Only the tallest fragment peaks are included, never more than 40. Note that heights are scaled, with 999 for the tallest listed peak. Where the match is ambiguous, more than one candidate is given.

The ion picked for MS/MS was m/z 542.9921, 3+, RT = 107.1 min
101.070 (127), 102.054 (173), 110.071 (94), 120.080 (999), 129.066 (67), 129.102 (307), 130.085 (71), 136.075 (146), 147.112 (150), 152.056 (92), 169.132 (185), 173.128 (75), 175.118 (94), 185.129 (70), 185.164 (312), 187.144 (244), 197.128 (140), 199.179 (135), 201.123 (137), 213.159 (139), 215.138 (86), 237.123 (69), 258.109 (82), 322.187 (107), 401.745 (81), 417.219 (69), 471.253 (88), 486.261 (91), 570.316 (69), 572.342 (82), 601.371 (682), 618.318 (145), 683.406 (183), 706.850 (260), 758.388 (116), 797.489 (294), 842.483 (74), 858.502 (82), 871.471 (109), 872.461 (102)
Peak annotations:
* 147.11 = y1
* 601.37 = y5
* 797.49 = y7
* 213.16 = b2
* 570.32 = b5
* 683.41 = b6
* 129.10 = y1-H2O
* 130.09 = y1-NH3
* 185.16 = a2
* 169.13 = int. PV-CO
* 197.13 = int. PV
* 471.25 = int. IKDN
* 120.08 = Imm-F
Ranking:
1. VIKDNLFPVPPLFK - probable, 90%
Formula: C81H127N17O18
Theoretical neutral mass: 1625.9545 Da
Residues the ladder does not order: V1-I2, K3-N5, P8-V9, P10-F13

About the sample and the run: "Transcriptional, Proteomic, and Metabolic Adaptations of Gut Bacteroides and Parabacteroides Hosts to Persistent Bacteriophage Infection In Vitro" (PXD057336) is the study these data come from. The digesting enzyme was trypsin. The mass spectrometer used was Orbitrap Exploris 480, with HCD as the fragmentation method.